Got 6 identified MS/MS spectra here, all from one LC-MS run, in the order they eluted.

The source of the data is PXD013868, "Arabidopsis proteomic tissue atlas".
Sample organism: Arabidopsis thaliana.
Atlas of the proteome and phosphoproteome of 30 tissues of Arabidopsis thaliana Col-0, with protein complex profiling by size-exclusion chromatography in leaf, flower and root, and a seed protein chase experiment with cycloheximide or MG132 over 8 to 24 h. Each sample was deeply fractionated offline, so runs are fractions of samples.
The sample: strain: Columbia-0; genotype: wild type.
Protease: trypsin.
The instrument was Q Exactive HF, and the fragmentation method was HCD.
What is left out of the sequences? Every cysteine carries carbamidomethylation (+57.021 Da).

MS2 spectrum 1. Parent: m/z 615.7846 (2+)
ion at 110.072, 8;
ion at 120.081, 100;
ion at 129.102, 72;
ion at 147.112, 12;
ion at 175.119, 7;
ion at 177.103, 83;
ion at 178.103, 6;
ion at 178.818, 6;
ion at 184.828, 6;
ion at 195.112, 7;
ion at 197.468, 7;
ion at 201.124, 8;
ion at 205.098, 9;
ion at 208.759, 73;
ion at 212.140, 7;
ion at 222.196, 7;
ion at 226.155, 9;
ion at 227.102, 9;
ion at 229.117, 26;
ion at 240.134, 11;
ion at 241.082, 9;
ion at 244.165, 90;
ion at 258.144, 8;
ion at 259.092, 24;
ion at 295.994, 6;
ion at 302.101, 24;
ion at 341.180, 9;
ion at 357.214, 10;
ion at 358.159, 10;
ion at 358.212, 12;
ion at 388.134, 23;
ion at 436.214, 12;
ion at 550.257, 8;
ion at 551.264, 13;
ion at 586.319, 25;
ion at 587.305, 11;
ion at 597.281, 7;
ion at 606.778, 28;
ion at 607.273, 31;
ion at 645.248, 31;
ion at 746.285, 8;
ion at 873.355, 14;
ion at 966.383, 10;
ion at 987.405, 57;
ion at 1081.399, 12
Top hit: ERDEDVENPK
Match confidence: high, 99%
Alternatives: none in contention
Mods: none
Error: +1.8 ppm
Bonds covered: 5 of 9
Precursor neutral mass: 1229.555 Da
Fragment annotation:
- 129.102: y1-H2O
- 147.112: y1
- 226.155: y2-H2O
- 244.165: y2
- 341.180: y3-NH3
- 358.212: y3
- 551.264: y9++
- 586.319: y5
- 606.778: precursor-H2O++
- 607.273: precursor-NH3++
- 645.248: b5
- 873.355: b7
- 987.405: b8

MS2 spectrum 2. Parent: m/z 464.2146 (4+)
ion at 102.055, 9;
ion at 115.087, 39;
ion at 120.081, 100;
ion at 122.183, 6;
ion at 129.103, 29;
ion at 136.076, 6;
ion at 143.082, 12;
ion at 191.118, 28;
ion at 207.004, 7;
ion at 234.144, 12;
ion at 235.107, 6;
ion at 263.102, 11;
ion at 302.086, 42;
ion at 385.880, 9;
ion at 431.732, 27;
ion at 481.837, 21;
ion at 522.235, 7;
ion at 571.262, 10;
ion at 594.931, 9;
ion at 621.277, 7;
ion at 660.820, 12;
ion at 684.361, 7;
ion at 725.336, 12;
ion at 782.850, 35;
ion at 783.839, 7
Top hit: AAFDEAEKKNEEEESK
Match confidence: fairly high, 90%
Alternatives: none in contention
Mods: none
Error: -1.8 ppm
Bonds covered: 7 of 15
Precursor neutral mass: 1852.829 Da
Fragment annotation:
- 102.055: imm(E)
- 115.087: a2
- 120.081: imm(F)
- 129.103: y1-H2O
- 143.082: b2
- 234.144: y2
- 235.107: internal FD-CO
- 263.102: internal FD
- 522.235: y13+++
- 571.262: y14+++
- 594.931: y15+++
- 621.277: y5
- 660.820: y11++
- 725.336: y12++
- 782.850: y13++

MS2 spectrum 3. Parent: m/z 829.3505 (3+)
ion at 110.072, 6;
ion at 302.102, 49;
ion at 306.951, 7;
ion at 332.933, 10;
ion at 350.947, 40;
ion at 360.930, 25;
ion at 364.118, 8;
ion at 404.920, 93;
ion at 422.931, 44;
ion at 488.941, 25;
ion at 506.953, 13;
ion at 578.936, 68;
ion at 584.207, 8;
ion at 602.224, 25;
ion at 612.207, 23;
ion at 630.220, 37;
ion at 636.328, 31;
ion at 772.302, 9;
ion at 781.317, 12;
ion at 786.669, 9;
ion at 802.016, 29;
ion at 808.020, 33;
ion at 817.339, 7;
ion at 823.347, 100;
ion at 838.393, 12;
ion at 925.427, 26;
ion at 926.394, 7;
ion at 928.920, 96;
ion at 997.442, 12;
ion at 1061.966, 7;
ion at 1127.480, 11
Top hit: ESM[Oxidation]EHPRPYSESDSSDSLSSSR
Match confidence: fairly high, 90%
Alternatives: none in contention
Mods: oxidation on M3
Error: -0.1 ppm
Bonds covered: 7 of 21
Precursor neutral mass: 2485.030 Da
Fragment annotation:
- 110.072: imm(H)
- 364.118: b3
- 602.224: a5
- 612.207: b5-H2O
- 630.220: b5
- 636.328: y6
- 772.302: b13-H2O++
- 781.317: b13++
- 808.020: precursor-CH4SO+++
- 823.347: precursor-H2O+++
- 838.393: y8
- 925.427: y9
- 928.920: y17++
- 997.442: y18++
- 1061.966: y19++
- 1127.480: y11

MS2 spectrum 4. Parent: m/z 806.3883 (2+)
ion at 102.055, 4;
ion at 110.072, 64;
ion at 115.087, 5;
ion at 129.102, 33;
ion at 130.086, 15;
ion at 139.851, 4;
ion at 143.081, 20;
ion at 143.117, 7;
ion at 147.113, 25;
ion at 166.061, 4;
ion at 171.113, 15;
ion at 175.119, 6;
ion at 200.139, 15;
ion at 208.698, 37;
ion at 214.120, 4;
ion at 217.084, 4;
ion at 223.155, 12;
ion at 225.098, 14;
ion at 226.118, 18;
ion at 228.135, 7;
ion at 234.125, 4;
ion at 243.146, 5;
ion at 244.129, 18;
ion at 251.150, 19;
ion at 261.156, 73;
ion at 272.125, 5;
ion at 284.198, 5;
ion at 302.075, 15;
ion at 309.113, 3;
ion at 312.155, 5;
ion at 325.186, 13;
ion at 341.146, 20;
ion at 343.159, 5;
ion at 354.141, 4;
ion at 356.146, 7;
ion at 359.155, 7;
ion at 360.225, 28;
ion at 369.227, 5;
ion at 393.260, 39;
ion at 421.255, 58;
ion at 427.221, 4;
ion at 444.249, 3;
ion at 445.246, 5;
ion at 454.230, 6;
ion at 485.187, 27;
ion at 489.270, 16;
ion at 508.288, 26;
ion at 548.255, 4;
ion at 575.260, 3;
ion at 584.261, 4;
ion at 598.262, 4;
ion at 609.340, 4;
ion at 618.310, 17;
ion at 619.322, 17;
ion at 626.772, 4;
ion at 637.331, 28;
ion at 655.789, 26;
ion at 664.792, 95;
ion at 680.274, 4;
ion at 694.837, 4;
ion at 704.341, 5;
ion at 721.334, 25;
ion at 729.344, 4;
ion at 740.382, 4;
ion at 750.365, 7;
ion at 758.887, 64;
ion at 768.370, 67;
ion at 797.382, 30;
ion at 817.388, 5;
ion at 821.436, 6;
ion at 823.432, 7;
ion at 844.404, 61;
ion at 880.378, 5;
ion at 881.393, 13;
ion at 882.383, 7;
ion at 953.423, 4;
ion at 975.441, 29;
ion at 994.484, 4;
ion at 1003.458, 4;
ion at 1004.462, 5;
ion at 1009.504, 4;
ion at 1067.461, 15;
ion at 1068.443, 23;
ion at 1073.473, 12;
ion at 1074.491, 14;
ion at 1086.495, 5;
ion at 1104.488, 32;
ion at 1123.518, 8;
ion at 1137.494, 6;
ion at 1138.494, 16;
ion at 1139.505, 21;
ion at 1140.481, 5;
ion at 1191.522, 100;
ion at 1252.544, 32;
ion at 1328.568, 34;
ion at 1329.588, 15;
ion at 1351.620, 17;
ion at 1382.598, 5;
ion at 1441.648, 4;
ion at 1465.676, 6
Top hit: GIIHSEMPEEEVNK
Match confidence: high, 99%
Alternatives: none in contention
Mods: none
Error: +0.6 ppm
Bonds covered: 11 of 13
Precursor neutral mass: 1610.762 Da
Fragment annotation:
- 102.055: imm(E)
- 110.072: imm(H)
- 129.102: y1-H2O
- 130.086: y1-NH3
- 143.117: a2
- 147.113: y1
- 171.113: b2
- 214.120: internal VN
- 217.084: internal SE
- 223.155: internal IH-CO
- 225.098: internal HS
- 243.146: y2-H2O
- 244.129: y2-NH3
- 251.150: internal IH
- 261.156: y2
- 284.198: b3
- 343.159: internal EVN
- 354.141: internal HSE
- 356.146: internal PEE
- 360.225: y3
- 393.260: a4
- 421.255: b4
- 485.187: internal PEEE
- 489.270: y4
- 508.288: b5
- 609.340: a6
- 618.310: y5
- 619.322: b6-H2O
- 637.331: b6
- 655.789: y11-H2O++
- 664.792: y11++
- 721.334: y12++
- 729.344: y6-H2O
- 750.365: b7-H2O
- 768.370: b7
- 797.382: precursor-H2O++
- 844.404: y7
- 975.441: y8
- 1104.488: y9
- 1123.518: b10
- 1191.522: y10
- 1252.544: b11
- 1328.568: y11
- 1351.620: b12
- 1441.648: y12
- 1465.676: b13

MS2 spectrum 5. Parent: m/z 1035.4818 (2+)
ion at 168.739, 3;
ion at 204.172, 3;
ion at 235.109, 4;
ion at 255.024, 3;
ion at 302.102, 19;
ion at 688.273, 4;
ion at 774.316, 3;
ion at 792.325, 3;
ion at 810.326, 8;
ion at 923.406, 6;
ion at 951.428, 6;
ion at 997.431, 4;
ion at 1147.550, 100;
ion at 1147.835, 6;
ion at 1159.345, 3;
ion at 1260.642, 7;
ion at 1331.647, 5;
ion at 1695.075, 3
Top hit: YASESSNAIPVSSDDEALSK
Match confidence: fairly high, 90%
Alternatives: none in contention
Mods: none
Error: +2.6 ppm
Bonds covered: 5 of 19
Precursor neutral mass: 2068.949 Da
Fragment annotation:
- 235.109: b2
- 792.325: b8-H2O
- 810.326: b8
- 923.406: b9
- 951.428: y9
- 1147.550: y11
- 1260.642: y12
- 1331.647: y13

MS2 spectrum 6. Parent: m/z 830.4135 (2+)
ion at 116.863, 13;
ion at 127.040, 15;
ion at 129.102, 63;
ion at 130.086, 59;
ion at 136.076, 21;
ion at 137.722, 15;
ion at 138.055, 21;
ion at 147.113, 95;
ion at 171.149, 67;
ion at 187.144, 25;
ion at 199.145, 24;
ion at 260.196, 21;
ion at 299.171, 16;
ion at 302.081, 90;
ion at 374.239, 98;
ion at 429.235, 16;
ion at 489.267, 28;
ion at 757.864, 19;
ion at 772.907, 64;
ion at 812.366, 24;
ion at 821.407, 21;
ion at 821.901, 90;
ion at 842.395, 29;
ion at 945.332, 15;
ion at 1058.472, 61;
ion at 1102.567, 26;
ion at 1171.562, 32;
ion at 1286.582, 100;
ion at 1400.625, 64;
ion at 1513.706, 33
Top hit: DALREQESELDNLK
Match confidence: high, 99%
Alternatives: none in contention
Mods: none
Error: +0.8 ppm
Bonds covered: 7 of 13
Precursor neutral mass: 1658.812 Da
Fragment annotation:
- 129.102: y1-H2O
- 130.086: y1-NH3
- 147.113: y1
- 260.196: y2
- 374.239: y3
- 489.267: y4
- 772.907: y13++
- 821.407: precursor-H2O++
- 821.901: precursor-NH3++
- 842.395: b7
- 1058.472: b9
- 1171.562: b10
- 1286.582: b11
- 1400.625: b12
- 1513.706: b13